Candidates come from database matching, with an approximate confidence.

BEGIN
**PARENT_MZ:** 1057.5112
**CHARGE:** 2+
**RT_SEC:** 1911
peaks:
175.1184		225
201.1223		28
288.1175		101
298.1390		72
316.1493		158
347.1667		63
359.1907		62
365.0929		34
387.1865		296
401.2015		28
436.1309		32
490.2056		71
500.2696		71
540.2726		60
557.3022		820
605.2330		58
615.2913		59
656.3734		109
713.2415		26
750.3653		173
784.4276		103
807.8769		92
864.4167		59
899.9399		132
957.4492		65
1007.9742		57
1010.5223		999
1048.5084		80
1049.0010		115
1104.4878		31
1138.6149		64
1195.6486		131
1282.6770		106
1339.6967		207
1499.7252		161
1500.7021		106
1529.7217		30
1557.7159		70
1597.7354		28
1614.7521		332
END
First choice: VTDAIDC[Carbamidomethyl]GSGKPEQVPLGDR - 99%
Monoisotopic mass: 2113.0110 Da
Mass error: -1.5 ppm
Share of listed intensity explained: 94%
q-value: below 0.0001
Taxon: Phaeodactylum tricornutum
Precursor neutral mass: 2113.008 Da
Order not shown by the fragments: P12-E13, P16-L17, G18-D19
Peak labels: 175.1184 -> y1, 201.1223 -> b2, 288.1175 -> int. TDA, 298.1390 -> b3-H2O, 316.1493 -> b3, 347.1667 -> y3, 359.1907 -> a4, 387.1865 -> b4, 401.2015 -> int. TDAI, 500.2696 -> b5, 540.2726 -> y5-NH3, 557.3022 -> y5, 615.2913 -> b6, 656.3734 -> y6, 750.3653 -> y14^2, 784.4276 -> y7, 807.8769 -> y15^2, 864.4167 -> y16^2, 899.9399 -> y17^2, 957.4492 -> y18^2, 1007.9742 -> y19^2, 1010.5223 -> y9, 1048.5084 -> precursor-H2O^2, 1049.0010 -> precursor-NH3^2, 1104.4878 -> b11, 1138.6149 -> y10, 1195.6486 -> y11, 1282.6770 -> y12, 1339.6967 -> y13, 1499.7252 -> y14, 1529.7217 -> a15, 1557.7159 -> b15, 1597.7354 -> y15-NH3, 1614.7521 -> y15

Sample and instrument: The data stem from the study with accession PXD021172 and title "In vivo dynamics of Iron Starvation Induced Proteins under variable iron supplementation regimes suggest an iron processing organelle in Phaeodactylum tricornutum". Sample from Phaeodactylum tricornutum. Experimental condition: material: cells. Digestion enzyme: trypsin. For these measurements the instrument was Q Exactive Plus.